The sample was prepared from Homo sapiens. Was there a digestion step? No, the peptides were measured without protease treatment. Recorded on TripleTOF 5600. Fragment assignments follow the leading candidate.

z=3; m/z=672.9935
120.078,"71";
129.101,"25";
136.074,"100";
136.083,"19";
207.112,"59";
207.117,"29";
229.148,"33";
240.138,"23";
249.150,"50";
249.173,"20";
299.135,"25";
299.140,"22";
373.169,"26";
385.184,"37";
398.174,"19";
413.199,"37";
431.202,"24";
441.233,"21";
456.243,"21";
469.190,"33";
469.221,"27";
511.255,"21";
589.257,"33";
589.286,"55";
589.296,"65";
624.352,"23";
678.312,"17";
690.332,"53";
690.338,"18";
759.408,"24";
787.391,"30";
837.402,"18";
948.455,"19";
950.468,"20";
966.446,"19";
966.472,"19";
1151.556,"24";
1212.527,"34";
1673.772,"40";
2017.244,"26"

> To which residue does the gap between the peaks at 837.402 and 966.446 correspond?
Between the peaks lies a gap of 129.044, matching glutamate (E), for which the residue mass is 129.043.

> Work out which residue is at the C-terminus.
Aspartate (D)

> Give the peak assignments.
imm Y = 136.074, a2 = 207.112, y3-H2O = 373.169, b3 = 398.174, PTEK internal = 456.243, b4 = 511.255, y5 = 589.286, y6 = 690.332, y7 = 837.402, b7 = 950.468, y8 = 966.446

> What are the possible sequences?
SFYLLYYTEFTPTEKD, probability 0.99